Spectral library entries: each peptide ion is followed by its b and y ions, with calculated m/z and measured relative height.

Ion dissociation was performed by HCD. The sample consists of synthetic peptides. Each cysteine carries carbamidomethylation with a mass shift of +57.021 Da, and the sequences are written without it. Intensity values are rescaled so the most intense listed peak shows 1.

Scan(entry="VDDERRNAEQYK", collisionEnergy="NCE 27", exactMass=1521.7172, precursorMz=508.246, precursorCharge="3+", peakList=[
    (712.3317, 0.12, "y11^2+"),
    (688.8131, 0.75, "b11^2+"),
    (607.2814, 1.00, "b10^2+"),
    (597.3047, 0.25, "y9^2+"),
    (543.2521, 0.38, "b9^2+"),
    (532.7834, 0.25, "y8^2+"),
    (147.1128, 0.25, "y1")
])

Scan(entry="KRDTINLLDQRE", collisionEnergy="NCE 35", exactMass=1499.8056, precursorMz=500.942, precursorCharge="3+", peakList=[
    (887.4581, 0.02, "y7"),
    (841.4890, 0.12, "b7"),
    (773.4152, 0.01, "y6"),
    (660.3311, 0.42, "y5"),
    (614.3621, 0.17, "b5"),
    (599.3329, 0.01, "b10^2+"),
    (551.2986, 0.01, "y9^2+"),
    (547.2471, 0.71, "y4"),
    (535.3036, 0.03, "b9^2+"),
    (501.2780, 0.30, "b4"),
    (477.7902, 0.04, "b8^2+"),
    (432.2201, 1.00, "y3"),
    (421.2481, 0.12, "b7^2+"),
    (330.6692, 0.04, "y5^2+"),
    (307.6847, 0.05, "b5^2+"),
    (304.1616, 0.05, "y2"),
    (274.1272, 0.02, "y4^2+"),
    (148.0604, 0.61, "y1")
])

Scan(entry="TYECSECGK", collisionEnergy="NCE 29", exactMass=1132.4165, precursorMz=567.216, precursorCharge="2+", peakList=[
    (1032.3761, 0.05, "y8"),
    (869.3128, 1.00, "y7"),
    (740.2702, 0.49, "y6"),
    (580.2396, 0.20, "y5"),
    (516.6917, 0.07, "y8^2+"),
    (493.2075, 0.05, "y4"),
    (435.1600, 0.04, "y7^2+"),
    (394.1609, 0.07, "b3"),
    (364.1649, 0.15, "y3"),
    (265.1183, 0.39, "b2"),
    (204.1343, 0.06, "y2"),
    (147.1128, 0.05, "y1")
])

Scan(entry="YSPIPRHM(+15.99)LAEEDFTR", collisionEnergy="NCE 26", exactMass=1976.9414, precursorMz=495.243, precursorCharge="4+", peakList=[
    (980.4683, 0.05, "y8"),
    (867.3843, 0.08, "y7"),
    (815.9039, 0.06, "y13^2+"),
    (796.3472, 0.25, "y6"),
    (778.3641, 0.13, "b13^2+"),
    (759.3619, 1.00, "y12^2+"),
    (720.8506, 0.01, "b12^2+"),
    (667.3046, 0.24, "y5"),
    (656.3293, 0.08, "b11^2+"),
    (605.6333, 0.20, "y15^3+"),
    (591.8080, 0.07, "b10^2+"),
    (576.6226, 0.31, "y14^3+"),
    (556.2895, 0.06, "b9^2+"),
    (544.2717, 0.01, "y13^3+"),
    (538.2620, 0.42, "y4"),
    (506.5770, 0.06, "y12^3+"),
    (499.7475, 0.05, "b8^2+"),
    (490.7378, 0.02, "y8^2+"),
    (437.8887, 0.01, "b11^3+"),
    (423.2350, 0.39, "y3"),
    (394.8745, 0.02, "b10^3+"),
    (371.1954, 0.07, "b9^3+"),
    (333.5007, 0.04, "b8^3+"),
    (276.1666, 0.26, "y2"),
    (269.6346, 0.02, "y4^2+"),
    (251.1026, 0.37, "b2"),
    (212.1212, 0.06, "y3^2+"),
    (175.1190, 0.08, "y1")
])

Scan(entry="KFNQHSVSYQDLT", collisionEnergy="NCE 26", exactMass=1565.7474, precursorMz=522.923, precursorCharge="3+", peakList=[
    (928.4636, 0.02, "b8"),
    (841.4315, 0.04, "b7"),
    (724.3519, 0.13, "b12^2+"),
    (667.8098, 1.00, "b11^2+"),
    (655.3311, 0.03, "b5"),
    (610.2964, 0.12, "b10^2+"),
    (546.2671, 0.10, "b9^2+"),
    (464.7354, 0.06, "b8^2+"),
    (421.2194, 0.03, "b7^2+"),
    (371.6852, 0.02, "b6^2+"),
    (328.1692, 0.01, "b5^2+"),
    (233.1496, 0.03, "y2"),
    (120.0655, 0.23, "y1")
])

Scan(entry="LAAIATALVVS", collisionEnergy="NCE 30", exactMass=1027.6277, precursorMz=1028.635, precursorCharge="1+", peakList=[
    (824.5240, 0.15, "b9"),
    (725.4556, 0.36, "b8"),
    (612.3715, 1.00, "b7"),
    (541.3344, 0.48, "b6"),
    (440.2867, 0.28, "b5"),
    (369.2496, 0.22, "b4"),
    (256.1656, 0.36, "b3"),
    (185.1284, 0.16, "b2")
])

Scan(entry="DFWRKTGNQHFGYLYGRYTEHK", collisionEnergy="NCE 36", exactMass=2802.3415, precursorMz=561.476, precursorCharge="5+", peakList=[
    (1053.5112, 0.05, "y8"),
    (891.4471, 0.03, "b7"),
    (890.4479, 0.07, "y7"),
    (840.7330, 0.08, "b20^3+"),
    (835.9073, 0.07, "y13^2+"),
    (819.3840, 0.07, "b13^2+"),
    (767.3779, 0.21, "y12^2+"),
    (737.8524, 0.07, "b12^2+"),
    (733.3780, 0.11, "b5"),
    (709.3416, 0.07, "b11^2+"),
    (693.8437, 0.41, "y11^2+"),
    (690.9976, 0.05, "y17^3+"),
    (665.3329, 0.16, "y10^2+"),
    (657.6481, 0.05, "b16^3+"),
    (657.3150, 0.07, "y16^3+"),
    (635.8074, 0.62, "b10^2+"),
    (605.2831, 0.08, "b4"),
    (600.2935, 0.03, "y14^3+"),
    (583.8013, 0.15, "y9^2+"),
    (567.2780, 0.11, "b9^2+"),
    (527.2593, 0.18, "y8^2+"),
    (503.2487, 0.05, "b8^2+"),
    (492.2373, 0.10, "b12^3+"),
    (473.2302, 0.07, "b11^3+"),
    (446.2272, 0.03, "b7^2+"),
    (445.7276, 0.05, "y7^2+"),
    (424.2074, 0.08, "b10^3+"),
    (417.7165, 0.10, "b6^2+"),
    (413.2143, 0.03, "y3"),
    (284.1717, 0.33, "y2"),
    (263.1026, 0.08, "b2"),
    (147.1128, 1.00, "y1")
])

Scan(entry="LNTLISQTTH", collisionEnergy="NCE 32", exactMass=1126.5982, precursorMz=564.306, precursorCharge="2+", peakList=[
    (1014.5214, 0.08, "y9"),
    (900.4785, 0.34, "y8"),
    (799.4308, 0.30, "y7"),
    (686.3468, 0.86, "y6"),
    (573.2627, 1.00, "y5"),
    (486.2307, 0.11, "y4"),
    (442.2660, 0.09, "b4"),
    (358.1721, 0.28, "y3"),
    (343.6770, 0.02, "y6^2+"),
    (329.1819, 0.54, "b3"),
    (257.1244, 0.31, "y2"),
    (228.1343, 0.63, "b2"),
    (156.0768, 0.47, "y1")
])

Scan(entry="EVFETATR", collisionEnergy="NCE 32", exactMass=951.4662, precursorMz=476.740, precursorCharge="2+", peakList=[
    (823.4308, 0.03, "y7"),
    (724.3624, 1.00, "y6"),
    (577.2940, 0.64, "y5"),
    (448.2514, 0.95, "y4"),
    (376.1867, 0.01, "b3"),
    (362.6848, 0.05, "y6^2+"),
    (347.2037, 0.25, "y3"),
    (276.1666, 0.10, "y2"),
    (229.1183, 0.18, "b2"),
    (175.1190, 0.12, "y1")
])

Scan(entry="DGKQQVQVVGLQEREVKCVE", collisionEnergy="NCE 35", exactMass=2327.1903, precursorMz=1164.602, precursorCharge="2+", peakList=[
    (1544.8101, 0.15, "y13"),
    (1445.7417, 0.52, "y12"),
    (1346.6732, 1.00, "y11"),
    (1289.6519, 0.10, "y10"),
    (1176.5677, 0.25, "y9"),
    (1107.0890, 0.38, "y19^2+"),
    (1091.0759, 0.19, "b19^2+"),
    (1078.5782, 0.10, "y18^2+"),
    (1048.5092, 0.19, "y8"),
    (1041.5416, 0.12, "b18^2+"),
    (982.5316, 0.12, "b9"),
    (961.5264, 0.23, "b17^2+"),
    (919.4666, 0.19, "y7"),
    (897.4789, 0.08, "b16^2+"),
    (883.4632, 0.29, "b8"),
    (784.3948, 0.21, "b7"),
    (656.3362, 0.48, "b6"),
    (634.3229, 0.08, "y5"),
    (557.2678, 0.44, "b5"),
    (535.2545, 0.33, "y4"),
    (429.2092, 0.85, "b4"),
    (407.1595, 0.15, "y3"),
    (301.1506, 0.38, "b3")
])

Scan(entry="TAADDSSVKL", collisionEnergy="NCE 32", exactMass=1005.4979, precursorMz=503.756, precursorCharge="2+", peakList=[
    (905.4575, 0.18, "y9"),
    (834.4203, 1.00, "y8"),
    (763.3832, 0.36, "y7"),
    (648.3563, 0.20, "y6"),
    (648.2471, 0.02, "b7"),
    (533.3293, 0.17, "y5"),
    (474.1831, 0.02, "b5"),
    (453.2324, 0.01, "y9^2+"),
    (446.2973, 0.07, "y4"),
    (359.2653, 0.08, "y3"),
    (359.1561, 0.02, "b4"),
    (260.1969, 0.45, "y2"),
    (244.1292, 0.08, "b3"),
    (173.0921, 0.85, "b2"),
    (132.1019, 0.06, "y1")
])

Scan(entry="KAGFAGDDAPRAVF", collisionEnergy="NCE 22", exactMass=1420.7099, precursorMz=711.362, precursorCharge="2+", peakList=[
    (1293.6222, 0.31, "y13"),
    (1222.5851, 0.28, "y12"),
    (1165.5636, 0.05, "y11"),
    (1018.4952, 0.28, "y10"),
    (947.4581, 0.31, "y9"),
    (890.4366, 0.06, "y8"),
    (833.3788, 0.12, "b9"),
    (775.4097, 0.37, "y7"),
    (762.3417, 0.82, "b8"),
    (660.3828, 1.00, "y6"),
    (647.3148, 0.55, "b7"),
    (628.8228, 0.92, "b13^2+"),
    (611.7962, 0.04, "y12^2+"),
    (589.3456, 0.20, "y5"),
    (579.2885, 0.11, "b12^2+"),
    (543.7700, 0.08, "b11^2+"),
    (532.2878, 0.05, "b6"),
    (475.2664, 0.25, "b5"),
    (404.2292, 0.19, "b4"),
    (265.1547, 0.02, "y2"),
    (257.1608, 0.05, "b3"),
    (200.1394, 0.22, "b2"),
    (166.0863, 0.04, "y1")
])

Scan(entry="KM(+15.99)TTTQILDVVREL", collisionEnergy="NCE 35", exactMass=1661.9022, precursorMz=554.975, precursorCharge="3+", peakList=[
    (1048.5343, 0.02, "b9"),
    (956.5775, 0.08, "y8"),
    (843.4935, 0.42, "y7"),
    (820.4233, 0.23, "b7"),
    (766.4111, 0.02, "b13^2+"),
    (730.4094, 1.00, "y6"),
    (707.3392, 0.51, "b6"),
    (615.3824, 0.37, "y5"),
    (579.2807, 0.08, "b5"),
    (516.3140, 0.34, "y4"),
    (478.2330, 0.06, "b4"),
    (422.2504, 0.01, "y7^2+"),
    (417.2456, 0.10, "y3"),
    (410.7153, 0.02, "b7^2+"),
    (377.1853, 0.02, "b3"),
    (354.1733, 0.05, "b6^2+"),
    (308.1949, 0.01, "y5^2+"),
    (290.1440, 0.02, "b5^2+"),
    (276.1376, 0.03, "b2"),
    (132.1019, 0.14, "y1")
])

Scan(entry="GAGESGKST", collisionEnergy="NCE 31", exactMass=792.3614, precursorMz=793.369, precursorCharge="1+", peakList=[
    (736.3472, 0.06, "y8"),
    (674.3104, 1.00, "b8"),
    (665.3101, 0.35, "y7"),
    (608.2886, 0.07, "y6"),
    (587.2784, 0.66, "b7"),
    (479.2460, 0.58, "y5"),
    (459.1834, 0.21, "b6"),
    (402.1619, 0.28, "b5"),
    (392.2140, 0.37, "y4"),
    (335.1925, 0.46, "y3"),
    (315.1299, 0.24, "b4"),
    (207.0975, 0.04, "y2"),
    (186.0873, 0.17, "b3")
])